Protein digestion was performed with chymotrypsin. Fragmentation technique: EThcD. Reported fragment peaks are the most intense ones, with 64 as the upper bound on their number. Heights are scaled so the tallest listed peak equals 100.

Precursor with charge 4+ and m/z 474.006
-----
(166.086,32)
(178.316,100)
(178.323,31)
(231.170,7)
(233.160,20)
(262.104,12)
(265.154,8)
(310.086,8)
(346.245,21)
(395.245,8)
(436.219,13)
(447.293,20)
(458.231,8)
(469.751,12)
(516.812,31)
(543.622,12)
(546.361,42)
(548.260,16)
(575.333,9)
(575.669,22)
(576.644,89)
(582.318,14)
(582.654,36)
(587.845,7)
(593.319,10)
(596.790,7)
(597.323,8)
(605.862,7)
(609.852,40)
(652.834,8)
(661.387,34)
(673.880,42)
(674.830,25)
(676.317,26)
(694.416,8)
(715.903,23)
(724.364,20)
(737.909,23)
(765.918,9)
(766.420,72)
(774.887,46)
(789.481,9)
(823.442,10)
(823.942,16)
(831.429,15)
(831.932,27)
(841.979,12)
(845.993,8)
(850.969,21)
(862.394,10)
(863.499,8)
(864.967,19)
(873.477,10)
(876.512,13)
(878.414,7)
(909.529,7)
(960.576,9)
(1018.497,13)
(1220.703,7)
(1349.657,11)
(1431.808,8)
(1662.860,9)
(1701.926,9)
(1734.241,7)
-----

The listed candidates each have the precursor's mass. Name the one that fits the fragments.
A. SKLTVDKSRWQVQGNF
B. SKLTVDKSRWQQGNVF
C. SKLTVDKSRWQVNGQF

Candidate B: SKLTVDKSRWQQGNVF. Match counts for b, y, c and z ions: 24 for A, 30 for B and 24 for C.

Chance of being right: 0.99
Annotation:
mz,ion
166.086,y1
265.154,y2
436.219,y4
878.414,y7
548.260,z5
676.317,z6
862.394,z7
1018.497,z8
674.830,z11(2+)
724.364,z12(2+)
774.887,z13(2+)
831.429,z14(2+)
597.323,z15(3+)
543.622,b14(3+)
576.644,b15(3+)
233.160,c2
346.245,c3
447.293,c4
546.361,c5
661.387,c6
789.481,c7
395.245,c7(2+)
876.512,c8
516.812,c9(2+)
609.852,c10(2+)
673.880,c11(2+)
737.909,c12(2+)
766.420,c13(2+)
823.442,c14(2+)
582.318,c15(3+)
1349.657,z11+H
1662.860,z14+H
469.751,precursor-NH3(4+)
823.942,c14(2+) 13C
831.932,z14(2+) 13C